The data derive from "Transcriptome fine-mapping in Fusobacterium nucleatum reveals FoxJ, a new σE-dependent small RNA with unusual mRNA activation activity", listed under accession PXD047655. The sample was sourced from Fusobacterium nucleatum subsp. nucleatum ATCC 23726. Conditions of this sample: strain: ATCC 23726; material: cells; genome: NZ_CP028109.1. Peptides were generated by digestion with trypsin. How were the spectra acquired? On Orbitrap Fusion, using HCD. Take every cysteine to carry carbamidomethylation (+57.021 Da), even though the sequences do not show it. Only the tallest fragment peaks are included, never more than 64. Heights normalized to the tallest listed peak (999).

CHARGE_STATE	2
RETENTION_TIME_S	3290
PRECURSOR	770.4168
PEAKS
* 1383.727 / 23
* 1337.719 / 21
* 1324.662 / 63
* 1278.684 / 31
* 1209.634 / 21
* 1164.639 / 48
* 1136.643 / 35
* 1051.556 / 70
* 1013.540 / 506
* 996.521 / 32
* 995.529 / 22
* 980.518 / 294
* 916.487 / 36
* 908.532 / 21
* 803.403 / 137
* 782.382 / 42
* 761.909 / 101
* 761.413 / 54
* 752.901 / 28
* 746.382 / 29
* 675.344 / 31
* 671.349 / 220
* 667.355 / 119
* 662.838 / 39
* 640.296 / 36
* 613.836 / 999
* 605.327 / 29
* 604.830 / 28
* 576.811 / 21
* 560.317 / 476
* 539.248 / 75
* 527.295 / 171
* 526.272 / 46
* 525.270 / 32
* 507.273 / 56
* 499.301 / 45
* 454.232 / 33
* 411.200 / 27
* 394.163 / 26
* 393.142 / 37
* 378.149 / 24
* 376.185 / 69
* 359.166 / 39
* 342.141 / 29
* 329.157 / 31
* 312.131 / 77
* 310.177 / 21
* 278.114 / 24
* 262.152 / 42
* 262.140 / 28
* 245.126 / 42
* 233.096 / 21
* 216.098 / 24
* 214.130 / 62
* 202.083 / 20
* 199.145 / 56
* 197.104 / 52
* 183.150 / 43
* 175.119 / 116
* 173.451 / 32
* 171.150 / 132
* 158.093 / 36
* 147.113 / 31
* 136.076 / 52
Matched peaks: 175.119: y(1), 262.152: y(2), 560.317: y(5), 675.344: y(6), 746.382: y(7), 803.403: y(8), 916.487: y(9), 1013.540: y(10), 507.273: y(10)++, 613.836: y(12)++, 671.349: y(13)++, 199.145: b(2), 527.295: b(5), 980.518: b(10), 1051.556: b(11), 1164.639: b(12), 1278.684: b(13), 158.093: y(1)-NH3, 245.126: y(2)-NH3, 359.166: y(3)-NH3, 995.529: y(10)-H2O, 996.521: y(10)-NH3, 576.811: y(11)-NH3++, 1209.634: y(12)-NH3, 604.830: y(12)-H2O++, 605.327: y(12)-NH3++, 1324.662: y(13)-NH3, 662.838: y(13)-NH3++, 171.150: a(2), 499.301: a(5), 1136.643: a(12), 761.413: p-H2O++, 761.909: p-NH3++, 202.083: internal-NS, 214.130: internal-GR, 329.157: internal-N(+0.98)GR, 454.232: internal-PIGAD, 525.270: internal-PIGADA
Leading candidate: VVN(+0.98)GRPIGADALNSR
Est. probability: 0.99
Mods: deamidation on N3 | Elemental formula: C64H110N22O22 | Mass error: +1.7 ppm | Intensity explained: 80% | Backbone bonds with an ion: 12 of 14 | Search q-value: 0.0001 | Protein's organism: Fusobacterium nucleatum